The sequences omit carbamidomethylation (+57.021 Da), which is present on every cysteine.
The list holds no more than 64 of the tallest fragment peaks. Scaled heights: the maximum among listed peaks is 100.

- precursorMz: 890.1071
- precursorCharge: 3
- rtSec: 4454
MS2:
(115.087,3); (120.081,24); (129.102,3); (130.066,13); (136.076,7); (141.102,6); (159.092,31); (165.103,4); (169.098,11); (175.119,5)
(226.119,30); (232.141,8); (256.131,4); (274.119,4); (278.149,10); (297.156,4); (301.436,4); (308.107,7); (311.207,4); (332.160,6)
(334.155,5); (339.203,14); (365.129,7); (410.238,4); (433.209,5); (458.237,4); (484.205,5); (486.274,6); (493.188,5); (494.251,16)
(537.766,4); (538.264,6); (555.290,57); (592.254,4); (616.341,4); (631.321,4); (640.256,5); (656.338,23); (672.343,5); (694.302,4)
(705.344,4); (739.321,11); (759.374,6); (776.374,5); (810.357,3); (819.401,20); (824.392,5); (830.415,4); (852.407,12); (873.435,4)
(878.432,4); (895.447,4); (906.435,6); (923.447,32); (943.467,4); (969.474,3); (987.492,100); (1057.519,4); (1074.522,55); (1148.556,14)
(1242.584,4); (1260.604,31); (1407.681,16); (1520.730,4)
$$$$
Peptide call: FCGFQVLAPQIFWSPAYTPPEGR, 99%
Chemical formula: C127H178N30O32S; Theoretical neutral mass: 2667.2944 Da; Mass error: +1.9 ppm; Intensity explained: 86%; Cleavages seen: 17 of 22; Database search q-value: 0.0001; Protein match: NAD(P)H dehydrogenase [quinone] 1 (nqo1, A0A2R8PW65); Protein's organism: Danio rerio; Precursor neutral mass: 2667.299 Da
Fragment matches: 120.081 imm. F | 136.076 imm. Y | 141.102 AP-CO internal | 159.092 imm. W | 169.098 AP internal | 175.119 y1 | 226.119 PQ internal | 232.141 y2 | 256.131 SPA internal | 274.119 WS internal | 278.149 y5^2+ | 297.156 APQ internal | 308.107 b2 | 332.160 PAY internal | 334.155 FW internal | 339.203 PQI internal | 365.129 b3 | 410.238 LAPQ internal | 433.209 PAYT internal | 458.237 y4 | 486.274 PQIF internal | 493.188 CGFQ internal | 494.251 y9^2+ | 537.766 y10^2+ | 538.264 y5-NH3 | 555.290 y5 | 640.256 b5 | 656.338 y6 | 739.321 b6 | 819.401 y7 | 852.407 b7 | 873.435 y15^2+ | 895.447 a8 | 923.447 b8 | 969.474 y9-H2O | 987.492 y9 | 1074.522 y10 | 1148.556 b10 | 1242.584 y11-H2O | 1260.604 y11 | 1407.681 y12

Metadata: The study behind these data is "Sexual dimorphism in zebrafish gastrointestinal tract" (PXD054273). Sample: Danio rerio. Conditions of this sample: material: gastrointestinal tract. Peptides were produced with trypsin as the protease. Run on Q Exactive HF, fragmented with HCD.